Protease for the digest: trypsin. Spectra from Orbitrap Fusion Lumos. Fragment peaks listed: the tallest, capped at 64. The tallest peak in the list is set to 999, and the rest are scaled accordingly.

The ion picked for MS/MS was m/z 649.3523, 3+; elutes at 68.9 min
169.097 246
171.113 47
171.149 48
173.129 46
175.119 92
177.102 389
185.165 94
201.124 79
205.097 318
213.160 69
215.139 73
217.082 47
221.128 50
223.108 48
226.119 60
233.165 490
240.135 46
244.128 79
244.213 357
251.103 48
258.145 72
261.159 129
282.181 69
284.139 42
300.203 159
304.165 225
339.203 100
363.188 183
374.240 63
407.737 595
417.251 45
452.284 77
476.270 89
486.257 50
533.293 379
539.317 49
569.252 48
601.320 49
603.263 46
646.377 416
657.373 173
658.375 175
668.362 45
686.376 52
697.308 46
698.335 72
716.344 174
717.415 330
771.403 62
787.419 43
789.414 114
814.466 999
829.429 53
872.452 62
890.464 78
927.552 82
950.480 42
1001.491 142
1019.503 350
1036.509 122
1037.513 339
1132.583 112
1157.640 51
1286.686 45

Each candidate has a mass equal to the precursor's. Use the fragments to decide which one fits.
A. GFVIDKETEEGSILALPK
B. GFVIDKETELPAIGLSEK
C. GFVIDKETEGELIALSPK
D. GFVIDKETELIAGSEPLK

B fits best. How many b and y ions match? 9 for A, 17 for B, 9 for C and 12 for D.

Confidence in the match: 99%
What each peak is:
169.097 → int. PA
171.113 → int. IG
173.129 → int. LS-CO
177.102 → a2
185.165 → int. VI-CO
201.124 → int. LS
205.097 → b2
213.160 → int. VI
217.082 → int. SE
244.128 → int. DK
258.145 → y2-H2O
282.181 → int. LPA
304.165 → b3
339.203 → int. PAIG
363.188 → y3
407.737 → y8²⁺
417.251 → b4
452.284 → int. PAIGL
476.270 → y4
486.257 → int. IDKE
533.293 → y5
539.317 → int. PAIGLS
646.377 → y6
717.415 → y7
771.403 → b7-H2O
789.414 → b7
814.466 → y8
872.452 → b8-H2O
890.464 → b8
927.552 → y9
1001.491 → b9-H2O
1019.503 → b9
1132.583 → b10
1157.640 → y11
1286.686 → y12